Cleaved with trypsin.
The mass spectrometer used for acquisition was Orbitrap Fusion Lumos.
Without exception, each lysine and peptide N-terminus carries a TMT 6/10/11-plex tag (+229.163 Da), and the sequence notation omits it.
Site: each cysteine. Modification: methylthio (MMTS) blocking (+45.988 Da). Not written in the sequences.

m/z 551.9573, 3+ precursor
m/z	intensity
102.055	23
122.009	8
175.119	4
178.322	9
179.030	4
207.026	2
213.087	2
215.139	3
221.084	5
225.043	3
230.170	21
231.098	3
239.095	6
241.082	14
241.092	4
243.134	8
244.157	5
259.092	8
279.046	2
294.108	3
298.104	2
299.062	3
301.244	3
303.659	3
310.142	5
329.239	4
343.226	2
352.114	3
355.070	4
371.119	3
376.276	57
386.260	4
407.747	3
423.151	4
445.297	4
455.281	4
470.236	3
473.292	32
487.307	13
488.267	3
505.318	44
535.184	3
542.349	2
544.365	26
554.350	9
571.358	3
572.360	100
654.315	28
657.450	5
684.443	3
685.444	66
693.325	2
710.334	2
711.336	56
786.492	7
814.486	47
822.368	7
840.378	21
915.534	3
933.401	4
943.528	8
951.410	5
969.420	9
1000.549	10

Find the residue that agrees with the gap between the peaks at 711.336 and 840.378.
Delta = 129.042; match: glutamate (E) (residue mass 129.043).

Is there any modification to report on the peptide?
Yes, it is modified: deamidation on Q6.

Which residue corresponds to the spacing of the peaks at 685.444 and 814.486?
The gap equals 129.042 and corresponds to glutamine (Q) with deamidation, which has a residue mass of 129.043.

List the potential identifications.
- VGSVLQ(+0.98)EGCEK - 99%

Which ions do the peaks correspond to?
mz,ion
572.36,b4
685.44,b5
376.28,y1
711.34,y4
814.49,b6
505.32,y2
473.29,b3
654.32,y3
544.37,a4
102.06,E immonium
840.38,y5
230.17,cleaved tag
241.08,int(Q(+0.98)E-H2O)
487.31,y2-H2O
1000.55,b8
554.35,b4-H2O
969.42,y6
943.53,b7
243.13,int(LQ(+0.98))
259.09,int(Q(+0.98)E)
822.37,y5-H2O
786.49,a6
951.41,y6-H2O
244.16,y2-H2O 2+
657.45,a5
386.26,b2
329.24,b1
445.30,a3
179.03,int(GC-CO)
455.28,b3-H2O
215.14,int(LQ(+0.98)-CO)
301.24,a1
915.53,a7
231.10,int(Q(+0.98)E-CO)
693.33,y4-H2O
279.05,int(CE)
207.03,int(GC)

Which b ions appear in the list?
b1, b2, b3, b4, b5, b6, b7 and b8.

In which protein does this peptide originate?
Succinate dehydrogenase [ubiquinone] flavoprotein subunit, mitochondrial (Sdha, Q8K2B3), residues 528 to 538.